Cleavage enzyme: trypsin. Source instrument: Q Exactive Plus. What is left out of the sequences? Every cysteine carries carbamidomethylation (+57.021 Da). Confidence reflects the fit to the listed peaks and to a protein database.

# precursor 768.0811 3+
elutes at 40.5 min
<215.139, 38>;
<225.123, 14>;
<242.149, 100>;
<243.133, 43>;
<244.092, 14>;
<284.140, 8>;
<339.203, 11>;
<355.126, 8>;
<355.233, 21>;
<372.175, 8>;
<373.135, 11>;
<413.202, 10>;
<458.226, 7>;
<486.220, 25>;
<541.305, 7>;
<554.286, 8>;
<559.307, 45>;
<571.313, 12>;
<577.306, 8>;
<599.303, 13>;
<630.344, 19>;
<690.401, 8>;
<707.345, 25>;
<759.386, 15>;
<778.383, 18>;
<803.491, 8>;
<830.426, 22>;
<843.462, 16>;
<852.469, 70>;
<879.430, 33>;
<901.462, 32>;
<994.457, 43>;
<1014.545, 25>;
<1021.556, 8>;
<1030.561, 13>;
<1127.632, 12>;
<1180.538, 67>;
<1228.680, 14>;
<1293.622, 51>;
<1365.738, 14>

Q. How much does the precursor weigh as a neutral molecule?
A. 2301.221 Da, which is the difference m/z − 1.00728 multiplied by 3.

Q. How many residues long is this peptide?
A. 21 residues long.

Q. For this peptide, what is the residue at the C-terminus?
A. Lysine, i.e. K.

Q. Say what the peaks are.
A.
  559.307 y5
  630.344 y6
  759.386 y7
  830.426 y8
  901.462 y9
  1014.545 y10
  1127.632 y11
  1228.680 y12
  1365.738 y13
  852.469 y16 2+
  1030.561 y19 2+
  243.133 b2
  372.175 b3
  486.220 b4
  599.303 b5
  843.462 y16-H2O 2+
  1021.556 y19-H2O 2+
  225.123 b2-H2O
  215.139 a2
  458.226 a4
  242.149 int(LQ)
  244.092 int(EN)
  339.203 int(PLQ)
  355.126 int(EEN-H2O)
  373.135 int(EEN)
  413.202 int(PSLD)
  577.306 int(PLQHT)

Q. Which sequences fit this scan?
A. IEENIPLQHTIIAAEAPSLDK
Probability: 99%
Alternatives: -